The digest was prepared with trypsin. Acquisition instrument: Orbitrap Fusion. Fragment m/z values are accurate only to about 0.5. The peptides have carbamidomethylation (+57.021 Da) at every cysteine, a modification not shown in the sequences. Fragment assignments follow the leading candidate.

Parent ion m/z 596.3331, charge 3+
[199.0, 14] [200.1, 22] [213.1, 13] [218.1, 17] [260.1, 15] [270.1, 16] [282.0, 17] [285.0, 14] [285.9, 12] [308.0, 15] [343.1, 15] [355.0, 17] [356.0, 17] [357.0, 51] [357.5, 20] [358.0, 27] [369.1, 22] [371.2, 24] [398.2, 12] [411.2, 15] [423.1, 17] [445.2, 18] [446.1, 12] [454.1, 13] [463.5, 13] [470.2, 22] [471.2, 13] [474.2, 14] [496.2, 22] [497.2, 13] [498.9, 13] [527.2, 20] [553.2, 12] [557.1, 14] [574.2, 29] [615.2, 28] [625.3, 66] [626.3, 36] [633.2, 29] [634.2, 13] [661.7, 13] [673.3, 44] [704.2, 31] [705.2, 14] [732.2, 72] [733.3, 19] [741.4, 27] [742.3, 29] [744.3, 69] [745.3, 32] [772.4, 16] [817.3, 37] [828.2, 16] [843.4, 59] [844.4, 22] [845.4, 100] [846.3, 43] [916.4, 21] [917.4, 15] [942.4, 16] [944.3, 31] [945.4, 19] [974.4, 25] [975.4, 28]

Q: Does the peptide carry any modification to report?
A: No modification to report.

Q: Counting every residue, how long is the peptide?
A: Residue count: 16.

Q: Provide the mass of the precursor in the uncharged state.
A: 1785.977 Da, from (m/z − 1.00728) × 3.

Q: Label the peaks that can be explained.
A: y2 = 218.1, b7(2+) = 423.1, y4 = 445.2, y5 = 574.2, b5-H2O = 615.2, b5 = 633.2, b5 isotope = 634.2, y6 = 673.3, a6 = 704.2, b6 = 732.2, b6 isotope = 733.3, y7 = 744.3, y7 isotope = 745.3, y14(2+) = 772.4, a7 = 817.3, y8 = 843.4, y8 isotope = 844.4, b7 = 845.4, b7 isotope = 846.3, y9 = 942.4, b8 = 944.3, b8 isotope = 945.4

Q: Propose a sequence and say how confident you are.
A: RSCQTVLVVAVENLAK (prob. 99%)

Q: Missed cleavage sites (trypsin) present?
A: Total missed: 1 (after R1).

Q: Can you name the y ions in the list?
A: y2, y4, y5, y6, y7, y8, y9 and y14.

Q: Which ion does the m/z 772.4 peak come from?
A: The peak at m/z 772.4 is y14(2+): the last 14 residues (CQTVLVVAVENLAK), charge 2+.